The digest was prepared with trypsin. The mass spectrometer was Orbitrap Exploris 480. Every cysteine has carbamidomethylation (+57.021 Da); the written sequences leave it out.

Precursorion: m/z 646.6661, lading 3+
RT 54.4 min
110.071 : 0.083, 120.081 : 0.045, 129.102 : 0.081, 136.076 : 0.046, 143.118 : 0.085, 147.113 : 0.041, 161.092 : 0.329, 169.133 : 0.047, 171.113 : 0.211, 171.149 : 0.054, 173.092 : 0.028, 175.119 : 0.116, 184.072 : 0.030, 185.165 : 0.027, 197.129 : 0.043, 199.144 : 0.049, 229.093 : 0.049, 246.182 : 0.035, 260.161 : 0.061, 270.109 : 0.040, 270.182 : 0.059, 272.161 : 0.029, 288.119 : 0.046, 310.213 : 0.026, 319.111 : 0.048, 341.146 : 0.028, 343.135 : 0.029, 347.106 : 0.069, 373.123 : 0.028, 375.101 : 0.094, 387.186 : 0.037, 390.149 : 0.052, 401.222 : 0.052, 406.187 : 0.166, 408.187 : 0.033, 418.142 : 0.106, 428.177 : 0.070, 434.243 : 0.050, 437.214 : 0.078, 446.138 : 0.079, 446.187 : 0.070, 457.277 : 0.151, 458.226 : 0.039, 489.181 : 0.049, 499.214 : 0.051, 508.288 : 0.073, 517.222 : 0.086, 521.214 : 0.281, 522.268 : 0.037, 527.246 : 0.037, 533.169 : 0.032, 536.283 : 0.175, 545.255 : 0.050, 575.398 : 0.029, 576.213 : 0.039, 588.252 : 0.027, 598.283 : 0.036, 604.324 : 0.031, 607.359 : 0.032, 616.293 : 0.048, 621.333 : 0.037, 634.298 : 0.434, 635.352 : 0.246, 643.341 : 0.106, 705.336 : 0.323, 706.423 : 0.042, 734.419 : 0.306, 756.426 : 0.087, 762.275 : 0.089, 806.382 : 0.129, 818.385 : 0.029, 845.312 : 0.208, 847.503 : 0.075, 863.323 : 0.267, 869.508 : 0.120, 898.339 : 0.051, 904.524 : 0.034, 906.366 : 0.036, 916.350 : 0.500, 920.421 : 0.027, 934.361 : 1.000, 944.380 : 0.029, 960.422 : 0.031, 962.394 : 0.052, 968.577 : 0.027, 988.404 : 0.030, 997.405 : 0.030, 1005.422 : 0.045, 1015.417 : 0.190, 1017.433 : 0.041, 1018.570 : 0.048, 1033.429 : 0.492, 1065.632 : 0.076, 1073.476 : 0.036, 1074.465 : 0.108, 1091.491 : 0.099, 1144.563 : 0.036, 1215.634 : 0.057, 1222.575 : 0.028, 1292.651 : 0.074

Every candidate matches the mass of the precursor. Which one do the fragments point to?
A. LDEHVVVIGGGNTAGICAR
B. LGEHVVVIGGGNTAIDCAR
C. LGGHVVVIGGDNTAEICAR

B, that is, LGEHVVVIGGGNTAIDCAR.

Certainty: 99%
Explained peaks:
110.071  Imm-H
143.118  a2
171.113  b2
175.119  y1
229.093  int. GGN
270.182  int. VIG
272.161  a3
406.187  y3
437.214  b4
508.288  a5
521.214  y4
536.283  b5
607.359  a6
616.293  y5-H2O
634.298  y5
635.352  b6
705.336  y6
706.423  a7
734.419  b7
806.382  y7
847.503  b8
904.524  b9
920.421  y8
960.422  y9-NH3
1017.433  y10-NH3
1018.570  b11
1073.476  y11-H2O
1074.465  y11-NH3
1091.491  y11